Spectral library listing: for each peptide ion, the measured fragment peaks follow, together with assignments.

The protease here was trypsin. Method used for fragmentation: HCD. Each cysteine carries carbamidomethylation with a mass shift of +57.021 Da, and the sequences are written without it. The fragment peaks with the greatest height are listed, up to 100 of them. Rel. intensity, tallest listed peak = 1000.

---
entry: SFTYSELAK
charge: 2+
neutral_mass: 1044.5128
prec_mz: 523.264
mz: [110.071, 120.081, 129.102, 130.086, 136.076, 147.112, 157.098, 157.133, 157.149, 162.091, 168.011, 173.129, 175.119, 176.106, 183.112, 185.094, 185.128, 185.168, 186.088, 189.086, 200.104, 200.139, 201.123, 207.092, 207.112, 207.137, 216.098, 217.082, 218.150, 228.134, 228.170, 231.117, 235.107, 237.123, 238.120, 243.133, 246.181, 257.123, 262.141, 265.118, 285.155, 299.172, 311.171, 318.144, 330.166, 331.234, 336.156, 339.168, 356.196, 359.169, 376.188, 377.221, 379.712, 380.144, 380.206, 388.164, 403.105, 408.968, 412.254, 414.219, 453.211, 460.276, 463.181, 481.196, 484.241, 487.238, 488.246, 505.279, 543.326, 547.311, 548.306, 576.316, 590.326, 633.339, 647.301, 656.413, 661.363, 697.321, 710.373, 746.418, 754.393, 755.483, 756.404, 758.413, 811.419, 843.430, 845.443, 860.463, 914.468, 918.546, 931.507]
intensity: [51, 295, 236, 101, 80, 231, 28, 399, 33, 83, 19, 34, 34, 20, 52, 30, 308, 20, 74, 29, 28, 218, 43, 17, 1000, 48, 55, 53, 85, 69, 23, 25, 159, 88, 40, 21, 63, 93, 21, 48, 20, 239, 28, 46, 35, 93, 24, 37, 39, 28, 27, 80, 64, 26, 28, 80, 24, 23, 23, 22, 27, 56, 28, 53, 33, 34, 46, 48, 25, 152, 28, 85, 70, 345, 27, 37, 46, 24, 135, 114, 30, 27, 40, 74, 261, 39, 40, 227, 59, 27, 135]
ann: [null, "imm. F", "y1-H2O", "y1-NH3", "imm. Y", "y1", null, null, null, null, null, null, null, null, null, null, null, null, null, null, null, "y2-H2O", "y2-NH3", null, "a2", null, null, null, "y2", null, null, null, "b2", null, null, null, null, null, null, null, null, null, null, "b3-H2O", "SEL internal", "y3", "b3", null, null, null, null, null, null, "YSE internal", null, null, null, null, null, null, null, "y4", null, "TYSE internal", null, null, null, null, null, "y5", null, null, null, null, null, null, null, null, "y6", null, null, null, null, null, "y7", null, null, null, null, null, null]
Probability: 99%